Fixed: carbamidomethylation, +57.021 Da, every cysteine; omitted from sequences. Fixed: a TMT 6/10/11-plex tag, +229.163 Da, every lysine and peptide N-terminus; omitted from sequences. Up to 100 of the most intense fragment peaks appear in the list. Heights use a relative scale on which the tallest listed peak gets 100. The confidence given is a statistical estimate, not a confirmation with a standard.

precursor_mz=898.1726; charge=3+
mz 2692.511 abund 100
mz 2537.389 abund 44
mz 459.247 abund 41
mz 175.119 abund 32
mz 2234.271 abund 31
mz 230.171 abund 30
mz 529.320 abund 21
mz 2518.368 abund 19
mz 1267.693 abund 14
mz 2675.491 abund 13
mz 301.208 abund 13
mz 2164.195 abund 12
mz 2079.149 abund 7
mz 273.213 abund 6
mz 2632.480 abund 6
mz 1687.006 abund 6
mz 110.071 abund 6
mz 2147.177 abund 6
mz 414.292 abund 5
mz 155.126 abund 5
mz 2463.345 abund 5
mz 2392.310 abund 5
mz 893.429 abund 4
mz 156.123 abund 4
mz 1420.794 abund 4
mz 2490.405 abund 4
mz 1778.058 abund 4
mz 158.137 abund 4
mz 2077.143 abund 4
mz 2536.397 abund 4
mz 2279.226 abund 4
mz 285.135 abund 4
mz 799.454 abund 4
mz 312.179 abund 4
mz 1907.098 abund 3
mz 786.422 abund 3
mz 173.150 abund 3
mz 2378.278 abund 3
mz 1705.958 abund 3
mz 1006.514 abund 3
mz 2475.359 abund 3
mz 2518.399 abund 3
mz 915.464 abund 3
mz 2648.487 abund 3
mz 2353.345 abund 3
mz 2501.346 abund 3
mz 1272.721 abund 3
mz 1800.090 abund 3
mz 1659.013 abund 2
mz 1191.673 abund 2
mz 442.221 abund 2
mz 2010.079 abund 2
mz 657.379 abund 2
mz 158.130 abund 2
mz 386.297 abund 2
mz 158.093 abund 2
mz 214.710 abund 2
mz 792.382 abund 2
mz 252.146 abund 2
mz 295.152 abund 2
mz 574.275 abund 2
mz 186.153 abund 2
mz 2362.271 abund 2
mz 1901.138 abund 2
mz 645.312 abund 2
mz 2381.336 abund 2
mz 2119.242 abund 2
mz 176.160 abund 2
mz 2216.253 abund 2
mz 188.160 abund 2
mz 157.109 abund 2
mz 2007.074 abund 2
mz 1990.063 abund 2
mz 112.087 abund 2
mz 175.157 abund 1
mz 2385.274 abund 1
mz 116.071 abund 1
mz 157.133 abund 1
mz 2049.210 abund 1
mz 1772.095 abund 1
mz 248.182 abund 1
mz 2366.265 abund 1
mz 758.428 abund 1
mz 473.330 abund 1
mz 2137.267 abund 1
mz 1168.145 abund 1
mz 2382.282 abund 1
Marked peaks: 175.119 = y1+ +R | 312.179 = y2+ +H | 459.247 = y3+ +F | 574.275 = y4+ +D | 645.312 = y5+ +A | 792.382 = y6+ +F | 893.429 = y7+ +T | 1006.514 = y8+ +I | 1420.794 = y10+ +GK | 1778.058 = y11+ +K | 1907.098 = y12+ +E | 2164.195 = y14+ +QE | 2279.226 = y15+ +D | 2392.310 = y16+ +I | 301.208 = b1+ +A | 414.292 = b2+ +I | 529.320 = b3+ +D | 657.379 = b4+ +Q | 786.422 = b5+ +E | 915.464 = b6+ +E | 1272.721 = b7+ +K | 1687.006 = b9+ +GK | 1800.090 = b10+ +I | 1901.138 = b11+ +T | 2119.242 = b13+ +FA | 2234.271 = b14+ +D | 2381.336 = b15+ +F | 2518.399 = b16+ +H | 157.109 = y1-H2O+ | 158.093 = y1-NH3+ | 295.152 = y2-NH3+ | 442.221 = y3-NH3+ | 2147.177 = y14-NH3+ | 2216.253 = b14-H2O+ | 273.213 = a1+ | 386.297 = a2+ | 758.428 = a5+ | 1659.013 = a9+ | 1772.095 = a10+ | 2353.345 = a15+ | 2490.405 = a16+ | 2692.511 = precursor+ | 285.135 = internal-FH | 110.071 = immonium H | 112.087 = immonium R-NH3 | 230.171 = cleaved tag
Likeliest peptide: AIDQEEKGKITFADFHR (prob. 99%)
Calculated monoisotopic mass: 2691.4953 Da; Precursor mass error: +0.3 ppm; Source protein: Lysophosphatidylcholine acyltransferase 1 (LPCAT1, Q8NF37); Protein's organism: Homo sapiens; Measured neutral mass: 2691.496 Da

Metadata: Source species: Homo sapiens. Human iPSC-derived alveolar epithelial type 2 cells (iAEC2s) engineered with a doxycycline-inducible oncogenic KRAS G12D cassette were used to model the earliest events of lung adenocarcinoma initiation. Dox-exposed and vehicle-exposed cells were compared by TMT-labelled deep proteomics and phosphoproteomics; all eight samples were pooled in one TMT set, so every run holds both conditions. Sample details: strain: iPSC line with NKX2-1 GFP and SFTPC tdTomato reporters; material: iPSC-derived alveolar epithelial type 2 cells; genotype: doxycycline-inducible KRAS G12D in AAVS1; extract: whole proteome; tmt mix: doxycycline vs vehicle. Proteins were cut into peptides with trypsin. Recorded on Q Exactive HF-X. These are deconvoluted peaks, so an ion of higher charge, the precursor included, can appear at its 1+ m/z.